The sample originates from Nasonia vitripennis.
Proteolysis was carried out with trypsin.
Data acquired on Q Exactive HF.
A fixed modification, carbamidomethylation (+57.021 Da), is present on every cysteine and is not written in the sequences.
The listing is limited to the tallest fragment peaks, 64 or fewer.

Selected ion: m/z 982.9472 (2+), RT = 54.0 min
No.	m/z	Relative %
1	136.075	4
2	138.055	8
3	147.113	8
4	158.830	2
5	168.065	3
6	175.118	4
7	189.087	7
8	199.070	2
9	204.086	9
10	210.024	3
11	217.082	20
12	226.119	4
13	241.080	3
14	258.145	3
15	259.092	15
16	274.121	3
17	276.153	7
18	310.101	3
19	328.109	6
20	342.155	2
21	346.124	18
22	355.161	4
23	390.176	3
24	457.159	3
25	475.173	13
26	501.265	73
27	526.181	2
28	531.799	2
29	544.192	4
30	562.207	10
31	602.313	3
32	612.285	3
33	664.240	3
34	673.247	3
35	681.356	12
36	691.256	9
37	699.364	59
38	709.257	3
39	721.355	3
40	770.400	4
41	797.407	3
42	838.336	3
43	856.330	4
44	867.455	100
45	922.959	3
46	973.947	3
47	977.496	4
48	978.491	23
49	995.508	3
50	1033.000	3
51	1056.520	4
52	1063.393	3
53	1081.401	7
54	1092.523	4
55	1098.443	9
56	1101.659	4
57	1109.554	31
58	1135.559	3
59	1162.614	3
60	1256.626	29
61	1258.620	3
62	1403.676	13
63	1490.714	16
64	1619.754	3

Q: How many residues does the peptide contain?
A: It contains 17 residues.

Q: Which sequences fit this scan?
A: SEEESFFNQPAPTPQEK
How sure: 99%

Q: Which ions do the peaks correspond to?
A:
147.113 y1
189.087 a2
199.070 b2-H2O
217.082 b2
226.119 internal QP
241.080 internal EE-H2O
258.145 y2-H2O
259.092 internal EE
276.153 y2
328.109 b3-H2O
346.124 b3
355.161 internal PQE
390.176 internal FNQ
457.159 b4-H2O
475.173 b4
501.265 y4
544.192 b5-H2O
562.207 b5
602.313 y5
681.356 y6-H2O
691.256 b6-H2O
699.364 y6
709.257 b6
770.400 y7
838.336 b7-H2O
856.330 b7
867.455 y8
973.947 prec-H2O(2+)
977.496 y9-H2O
978.491 y9-NH3
995.508 y9
1081.401 b9-NH3
1092.523 y10-NH3
1098.443 b9
1109.554 y10
1256.626 y11
1403.676 y12
1490.714 y13
1619.754 y14